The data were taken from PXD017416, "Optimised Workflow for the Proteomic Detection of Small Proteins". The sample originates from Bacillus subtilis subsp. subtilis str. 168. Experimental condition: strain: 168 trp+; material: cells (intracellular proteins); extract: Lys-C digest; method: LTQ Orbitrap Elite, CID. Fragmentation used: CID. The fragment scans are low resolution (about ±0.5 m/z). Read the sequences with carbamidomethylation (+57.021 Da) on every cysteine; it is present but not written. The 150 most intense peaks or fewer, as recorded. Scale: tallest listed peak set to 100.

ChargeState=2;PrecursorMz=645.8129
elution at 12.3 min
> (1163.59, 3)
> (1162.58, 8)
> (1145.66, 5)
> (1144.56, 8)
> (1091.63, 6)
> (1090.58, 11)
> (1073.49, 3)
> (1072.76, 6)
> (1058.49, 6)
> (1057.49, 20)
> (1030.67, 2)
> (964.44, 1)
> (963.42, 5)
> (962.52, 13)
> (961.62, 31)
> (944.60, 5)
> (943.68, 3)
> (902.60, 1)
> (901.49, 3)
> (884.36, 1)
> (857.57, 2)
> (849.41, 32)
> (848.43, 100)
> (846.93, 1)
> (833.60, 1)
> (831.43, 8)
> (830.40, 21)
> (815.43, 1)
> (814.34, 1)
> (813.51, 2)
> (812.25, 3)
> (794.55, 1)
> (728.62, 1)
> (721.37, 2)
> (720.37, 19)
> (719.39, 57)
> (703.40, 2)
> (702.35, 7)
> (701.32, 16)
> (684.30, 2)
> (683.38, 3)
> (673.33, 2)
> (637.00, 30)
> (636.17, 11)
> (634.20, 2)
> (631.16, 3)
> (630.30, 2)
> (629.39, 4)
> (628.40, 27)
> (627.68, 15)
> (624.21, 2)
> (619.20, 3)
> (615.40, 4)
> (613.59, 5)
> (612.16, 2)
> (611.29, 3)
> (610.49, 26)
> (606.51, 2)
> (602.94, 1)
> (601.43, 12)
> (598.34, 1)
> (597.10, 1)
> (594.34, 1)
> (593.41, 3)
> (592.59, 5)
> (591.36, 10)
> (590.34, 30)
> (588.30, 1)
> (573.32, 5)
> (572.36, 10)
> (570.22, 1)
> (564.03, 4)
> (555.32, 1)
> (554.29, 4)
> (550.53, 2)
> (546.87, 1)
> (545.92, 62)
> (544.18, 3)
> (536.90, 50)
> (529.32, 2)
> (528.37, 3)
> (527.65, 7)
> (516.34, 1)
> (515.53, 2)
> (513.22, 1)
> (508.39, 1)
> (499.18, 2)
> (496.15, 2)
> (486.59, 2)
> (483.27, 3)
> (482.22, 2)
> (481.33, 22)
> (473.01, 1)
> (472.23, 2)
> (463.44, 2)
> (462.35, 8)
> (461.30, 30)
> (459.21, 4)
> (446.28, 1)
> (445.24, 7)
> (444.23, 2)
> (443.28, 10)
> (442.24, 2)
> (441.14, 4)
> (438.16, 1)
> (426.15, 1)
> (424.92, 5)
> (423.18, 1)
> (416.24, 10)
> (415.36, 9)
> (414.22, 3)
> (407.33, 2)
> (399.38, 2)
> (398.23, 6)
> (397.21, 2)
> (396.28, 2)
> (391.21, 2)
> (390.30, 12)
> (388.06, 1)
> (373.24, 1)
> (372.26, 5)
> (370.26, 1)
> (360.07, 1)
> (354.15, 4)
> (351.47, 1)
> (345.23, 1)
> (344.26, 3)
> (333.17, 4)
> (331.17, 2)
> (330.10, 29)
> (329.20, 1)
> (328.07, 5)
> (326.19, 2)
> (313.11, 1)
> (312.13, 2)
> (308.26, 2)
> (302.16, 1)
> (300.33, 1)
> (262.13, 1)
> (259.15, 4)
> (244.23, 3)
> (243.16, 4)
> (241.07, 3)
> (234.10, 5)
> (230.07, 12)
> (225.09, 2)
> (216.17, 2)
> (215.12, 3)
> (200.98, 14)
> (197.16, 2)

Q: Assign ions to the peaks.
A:
mz,ion
234.10,y_2
390.30,y_3
461.30,y_4
590.34,y_5
719.39,y_6
848.43,y_7
961.62,y_8
481.33,y_8++
1090.58,y_9
545.92,y_9++
610.49,y_10++
200.98,b_2
330.10,b_3
701.32,b_6
830.40,b_7
901.49,b_8
1057.49,b_9
1144.56,b_10
372.26,y_3-H2O
1073.49,y_9-NH3
536.90,y_9-H2O++
601.43,y_10-H2O++
312.13,b_3-H2O
554.29,b_5-H2O
683.38,b_6-H2O
812.25,b_7-H2O
443.28,b_4 or y_4-H2O
572.36,b_5 or y_5-H2O
637.00,prec-H2O++
391.21,y_3 isotope
462.35,y_4 isotope
555.32,b_5-H2O isotope
591.36,y_5 isotope
684.30,b_6-H2O isotope
720.37,y_6 isotope
849.41,y_7 isotope
902.60,b_8 isotope
962.52,y_8 isotope
1058.49,b_9 isotope
1091.63,y_9 isotope
1145.66,b_10 isotope

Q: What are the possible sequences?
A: AEEIEEEARSK (very high)

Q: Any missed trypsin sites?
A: The missed-cleavage count is 1, with no cut after R9.

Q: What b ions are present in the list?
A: b2, b3, b6, b7, b8, b9 and b10.